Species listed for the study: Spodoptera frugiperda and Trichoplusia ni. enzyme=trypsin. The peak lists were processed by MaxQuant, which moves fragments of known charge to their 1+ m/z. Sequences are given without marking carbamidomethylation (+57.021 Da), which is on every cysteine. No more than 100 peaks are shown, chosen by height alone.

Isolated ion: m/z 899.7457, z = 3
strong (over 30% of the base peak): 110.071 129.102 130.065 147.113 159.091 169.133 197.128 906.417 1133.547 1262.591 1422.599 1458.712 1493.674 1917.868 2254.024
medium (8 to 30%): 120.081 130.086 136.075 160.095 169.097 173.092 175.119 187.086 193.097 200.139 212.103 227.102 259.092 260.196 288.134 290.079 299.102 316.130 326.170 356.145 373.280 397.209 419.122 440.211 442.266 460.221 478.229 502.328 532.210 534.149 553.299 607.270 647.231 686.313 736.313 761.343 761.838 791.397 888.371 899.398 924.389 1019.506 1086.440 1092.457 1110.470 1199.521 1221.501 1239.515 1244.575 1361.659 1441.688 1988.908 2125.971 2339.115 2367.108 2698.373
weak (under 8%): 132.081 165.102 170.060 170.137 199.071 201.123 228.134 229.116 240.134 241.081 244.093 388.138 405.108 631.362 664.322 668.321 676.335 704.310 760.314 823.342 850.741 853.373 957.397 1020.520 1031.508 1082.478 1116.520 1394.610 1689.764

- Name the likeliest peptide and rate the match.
  GYKEEESTWEPVENLDCEELIK
Assignment confidence: 0.99

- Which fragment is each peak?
  imm. W 159.091; y_1-H2O+ 129.102; y_12+ 1458.712; y_7+ 906.417; y_1+ 147.113; y_10+ 1262.591; y_9+ 1133.547; EPV internal 326.170; y_6+ 791.397; y_1-NH3+ 130.086; imm. Y 136.075; y_2+ 260.196; PVEN internal 440.211; b_8+ 924.389; y_10-H2O+ 1244.575; b_9+ 1110.470; b_6+ 736.313; DCEE internal 534.149; y_8+ 1019.506; a_2+ 193.097; y_3+ 373.280; PVENL internal 553.299; b_5+ 607.270; CEE internal 419.122; y_12-NH3+ 1441.688; b_4+ 478.229; imm. W iso1 160.095; y_11+ 1361.659; b_10+ 1239.515; CEEL internal 532.210; b_4-H2O+ 460.221; b_9-H2O+ 1092.457; b_10-H2O+ 1221.501; y_5+ 631.362; PVENLD internal 668.321; DCE internal 405.108; a_9+ 1082.478; b_7+ 823.342; y_9-NH3+ 1116.520

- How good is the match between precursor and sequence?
  Computed m/z 899.7461, giving -0.4 ppm error.

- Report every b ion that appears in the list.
  b4, b5, b6, b7, b8, b9 and b10.

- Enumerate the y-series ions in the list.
  y1, y2, y3, y5, y6, y7, y8, y9, y10, y11 and y12.